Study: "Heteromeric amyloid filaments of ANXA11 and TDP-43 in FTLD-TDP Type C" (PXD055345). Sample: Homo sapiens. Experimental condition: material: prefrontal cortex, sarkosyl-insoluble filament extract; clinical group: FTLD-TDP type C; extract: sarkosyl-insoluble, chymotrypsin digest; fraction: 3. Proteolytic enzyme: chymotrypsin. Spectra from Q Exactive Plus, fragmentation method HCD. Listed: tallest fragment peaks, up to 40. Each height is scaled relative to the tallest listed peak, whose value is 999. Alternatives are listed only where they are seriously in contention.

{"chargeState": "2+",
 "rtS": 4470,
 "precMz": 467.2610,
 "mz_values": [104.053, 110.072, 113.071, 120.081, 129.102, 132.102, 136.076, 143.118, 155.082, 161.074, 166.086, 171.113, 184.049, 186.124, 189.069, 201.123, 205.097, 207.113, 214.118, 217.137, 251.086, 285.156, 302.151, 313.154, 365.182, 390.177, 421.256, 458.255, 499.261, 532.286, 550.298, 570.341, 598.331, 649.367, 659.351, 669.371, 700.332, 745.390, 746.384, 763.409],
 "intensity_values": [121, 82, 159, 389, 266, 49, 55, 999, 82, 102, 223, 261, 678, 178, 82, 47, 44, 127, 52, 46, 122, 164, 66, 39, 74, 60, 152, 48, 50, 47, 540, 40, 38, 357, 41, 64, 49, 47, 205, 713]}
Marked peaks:
| m/z | ion |
|---|---|
| 166.086 | y1 +F |
| 421.256 | y3 +RV |
| 550.298 | y4 +E |
| 649.367 | y5 +V |
| 763.409 | y6 +N |
| 171.113 | b2 +GL |
| 285.156 | b3 +N |
| 669.371 | b6 +VER |
| 532.286 | y4-H2O |
| 746.384 | y6-NH3 |
| 143.118 | a2 |
| 458.255 | p-H2O 2+ |
| 186.124 | int(NV-CO) |
| 214.118 | int(NV) |
| 499.261 | int(NVER) |
| 120.081 | immonium F |
Top candidate: GLNVERVF
How sure: 99%
Calculated monoisotopic mass: 932.5080 Da
Precursor error: -0.6 ppm
Explained intensity: 64%